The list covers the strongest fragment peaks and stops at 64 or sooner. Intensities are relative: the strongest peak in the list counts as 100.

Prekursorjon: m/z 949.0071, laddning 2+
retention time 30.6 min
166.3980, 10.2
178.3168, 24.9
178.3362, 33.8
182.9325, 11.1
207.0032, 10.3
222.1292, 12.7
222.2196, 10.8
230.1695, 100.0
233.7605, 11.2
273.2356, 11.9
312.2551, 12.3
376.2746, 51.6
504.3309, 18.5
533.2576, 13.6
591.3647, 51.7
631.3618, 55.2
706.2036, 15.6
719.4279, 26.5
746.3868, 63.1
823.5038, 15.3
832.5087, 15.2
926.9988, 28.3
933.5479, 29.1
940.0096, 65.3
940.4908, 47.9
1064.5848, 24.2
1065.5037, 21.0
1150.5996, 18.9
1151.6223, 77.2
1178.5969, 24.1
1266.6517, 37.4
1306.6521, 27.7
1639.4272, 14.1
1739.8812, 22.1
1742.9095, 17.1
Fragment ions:
- 376.2746: y1
- 504.3309: y2
- 591.3647: y3
- 719.4279: y4
- 832.5087: y5
- 933.5479: y6
- 1064.5848: y7
- 1151.6223: y8
- 1266.6517: y9
- 631.3618: b4
- 746.3868: b5
- 1065.5037: b8
- 533.2576: b8^2+
- 1178.5969: b9
- 1306.6521: b10
- 1150.5996: a9
- 940.0096: prec-H2O^2+
- 940.4908: prec-NH3^2+
- 230.1695: whole tag
Putative peptide: (tmt)-KGTDDSMTLQSQK(tmt) [high] / K(tmt)GTDDSMTLQSQK(tmt) [very low]
Localization is not certain.
Chemical formula: C73[13C]8H139N19[15N]2O28S
Theoretical neutral mass: 1896.0028 Da
Precursor error: -1.7 ppm
Matched intensity: 75%
Cleavages seen: 9 of 12
Neutral mass: 1896.000 Da

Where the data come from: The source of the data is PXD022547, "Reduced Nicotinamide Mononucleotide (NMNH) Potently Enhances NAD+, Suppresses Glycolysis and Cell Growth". Sample: Homo sapiens. Recorded for this sample: material: cultured cells. Enzyme used for proteolysis: trypsin. Spectra from Orbitrap Fusion Lumos, fragmentation method HCD.